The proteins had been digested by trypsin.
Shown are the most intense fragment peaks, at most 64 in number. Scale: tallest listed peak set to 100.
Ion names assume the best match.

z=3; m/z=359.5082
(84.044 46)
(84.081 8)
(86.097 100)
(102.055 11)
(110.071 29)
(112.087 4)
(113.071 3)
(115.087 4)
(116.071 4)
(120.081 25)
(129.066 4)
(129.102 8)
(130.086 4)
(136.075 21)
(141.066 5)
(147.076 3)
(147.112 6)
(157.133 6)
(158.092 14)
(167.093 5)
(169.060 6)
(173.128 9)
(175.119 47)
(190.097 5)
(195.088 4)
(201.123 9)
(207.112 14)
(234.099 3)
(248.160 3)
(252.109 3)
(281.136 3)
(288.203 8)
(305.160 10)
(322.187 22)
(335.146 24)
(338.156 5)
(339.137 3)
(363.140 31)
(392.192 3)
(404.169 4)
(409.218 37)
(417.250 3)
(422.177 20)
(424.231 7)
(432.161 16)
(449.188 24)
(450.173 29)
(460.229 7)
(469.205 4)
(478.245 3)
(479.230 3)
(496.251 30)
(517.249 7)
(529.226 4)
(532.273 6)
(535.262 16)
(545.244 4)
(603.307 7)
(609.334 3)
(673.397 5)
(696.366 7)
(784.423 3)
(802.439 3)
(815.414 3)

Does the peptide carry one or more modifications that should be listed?
No reportable modification.

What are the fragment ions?
| m/z | ion |
|---|---|
| 175.119 | y1 +R |
| 322.187 | y2 +F |
| 409.218 | y3 +S |
| 496.251 | y4 +S |
| 609.334 | y5 +L |
| 696.366 | y6 +S |
| 158.092 | y1-NH3 |
| 305.160 | y2-NH3 |
| 392.192 | y3-NH3 |
| 478.245 | y4-H2O |
| 815.414 | y7-H2O |
| 169.060 | b2-H2O |
| 363.140 | b4-H2O |
| 450.173 | b5-H2O |
| 102.055 | a1 |
| 167.093 | int. GH-CO |
| 173.128 | int. SL-CO |
| 195.088 | int. GH |
| 201.123 | int. SL |
| 252.109 | int. GGH |
| 84.044 | imm E-H2O |
| 86.097 | imm L/I |
| 110.071 | imm H |
| 112.087 | imm R-NH3 |
| 120.081 | imm F |

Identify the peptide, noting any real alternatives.
- EGGHSLSSFR: 99%

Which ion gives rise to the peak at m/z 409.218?
It is y3 at m/z 409.218: the last 3 residues (SFR), charge 1+.

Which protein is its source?
Putative troponin I (A0A3Q0KCV6), residues 196 to 205; the same sequence is also encoded elsewhere (other genes: 1).

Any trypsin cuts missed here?
None.